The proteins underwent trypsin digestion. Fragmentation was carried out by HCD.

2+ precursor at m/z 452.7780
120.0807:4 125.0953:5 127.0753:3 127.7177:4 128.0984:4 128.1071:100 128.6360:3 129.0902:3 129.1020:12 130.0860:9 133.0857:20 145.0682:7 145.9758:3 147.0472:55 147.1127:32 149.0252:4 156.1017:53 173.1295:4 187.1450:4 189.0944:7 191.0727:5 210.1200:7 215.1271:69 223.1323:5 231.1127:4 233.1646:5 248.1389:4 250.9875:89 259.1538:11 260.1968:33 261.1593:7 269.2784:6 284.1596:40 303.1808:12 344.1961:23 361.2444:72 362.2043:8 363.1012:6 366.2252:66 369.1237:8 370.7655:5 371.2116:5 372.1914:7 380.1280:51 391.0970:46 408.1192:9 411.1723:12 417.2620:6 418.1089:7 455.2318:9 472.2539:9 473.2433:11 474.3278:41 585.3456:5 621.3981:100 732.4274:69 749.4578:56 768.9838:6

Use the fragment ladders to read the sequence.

At charge 2+, a precursor m/z of 452.7780 gives a neutral mass of 903.541 Da.

Starting from water plus a proton (19.018), the y series reads from the C-terminus:
y1 147.1127: +128.0949 = K
y2 260.1968: +113.0841 = L/I
y3 361.2444: +101.0476 = T
y4 474.3278: +113.0834 = L/I
y5 621.3981: +147.0703 = F
y6 749.4578: +128.0597 = Q
Last y ion to whole peptide (MH+): 155.09 = L/I with the terminal +42.01

b ladder, read from the N-terminal end, beginning with a proton (1.007):
b1 156.1017: +155.0944 = L/I with the terminal +42.01
b2 284.1596: +128.0579 = Q

The peptide assignment is [Acetyl]-LQFLTLK, for which the calculated mass is 903.543 Da. These steps cannot tell L from I.

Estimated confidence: 99%
Peaks accounted for:
147.11 → y1
260.20 → y2
361.24 → y3
474.33 → y4
621.40 → y5
749.46 → y6
156.10 → b1
284.16 → b2
129.10 → y1-H2O
130.09 → y1-NH3
732.43 → y6-NH3
366.23 → y6-H2O²⁺
128.11 → a1
233.16 → internal FL-CO
261.16 → internal FL
344.20 → internal FLT-H2O
362.20 → internal FLT
120.08 → imm(F)